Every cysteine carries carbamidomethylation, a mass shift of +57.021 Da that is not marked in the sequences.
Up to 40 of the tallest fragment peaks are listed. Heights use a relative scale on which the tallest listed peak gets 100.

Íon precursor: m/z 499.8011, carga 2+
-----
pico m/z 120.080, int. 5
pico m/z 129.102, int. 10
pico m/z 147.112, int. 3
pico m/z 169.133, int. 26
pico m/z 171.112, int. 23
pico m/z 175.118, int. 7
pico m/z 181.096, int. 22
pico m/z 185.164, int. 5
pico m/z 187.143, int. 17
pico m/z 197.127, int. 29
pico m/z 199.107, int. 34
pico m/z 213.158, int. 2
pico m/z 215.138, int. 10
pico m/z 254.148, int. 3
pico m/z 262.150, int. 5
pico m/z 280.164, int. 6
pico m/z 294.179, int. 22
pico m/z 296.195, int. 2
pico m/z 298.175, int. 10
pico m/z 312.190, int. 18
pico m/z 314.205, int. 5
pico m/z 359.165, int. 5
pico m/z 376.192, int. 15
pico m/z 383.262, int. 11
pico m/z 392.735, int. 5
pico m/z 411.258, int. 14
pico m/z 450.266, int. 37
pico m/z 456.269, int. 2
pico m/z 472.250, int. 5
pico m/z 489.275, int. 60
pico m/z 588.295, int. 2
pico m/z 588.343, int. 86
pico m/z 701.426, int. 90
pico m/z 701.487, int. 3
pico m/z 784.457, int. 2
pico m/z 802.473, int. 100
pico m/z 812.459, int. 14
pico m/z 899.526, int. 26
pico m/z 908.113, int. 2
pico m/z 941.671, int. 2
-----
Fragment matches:
175.118 y1 +R
262.150 y2 +S
376.192 y3 +N
489.275 y4 +I
588.343 y5 +V
701.426 y6 +L
802.473 y7 +T
899.526 y8 +P
450.266 y8(2+)
197.127 b2 +VP
298.175 b3 +T
411.258 b4 +L
359.165 y3-NH3
472.250 y4-NH3
784.457 y7-H2O
392.735 y7-H2O(2+)
280.164 b3-H2O
169.133 a2
383.262 a4
171.112 internal-PT-CO
181.096 internal-PT-H2O
185.164 internal-LV-CO
187.143 internal-TL-CO
199.107 internal-PT
213.158 internal-LV
215.138 internal-TL
294.179 internal-PTL-H2O
296.195 internal-TLV-H2O
312.190 internal-PTL
314.205 internal-TLV
Candidates:
1. VPTLVINSR (confidence 0.90)
Modified residues: none
Chemical formula: C44H79N13O13
Bond coverage: 8 of 8
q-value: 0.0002
Protein match: Medium-chain fatty acid ethyl ester synthase/esterase 2 (EHT1, P38295)
Protein's organism: Saccharomyces cerevisiae
Order taken from the database: none

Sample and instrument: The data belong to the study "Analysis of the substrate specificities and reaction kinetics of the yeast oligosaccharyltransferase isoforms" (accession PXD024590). The origin of the sample is Saccharomyces cerevisiae. Sample conditions: strain: BY4742 derivative; material: purified oligosaccharyltransferase complex; genotype: OST3 complex only (ost6 deletion, OST3 overexpression, OST4-1D4 tag); extract: tryptic peptides, EndoH deglycosylated. Peptides were generated by digestion with trypsin. Instrument: Q Exactive; fragmentation: HCD.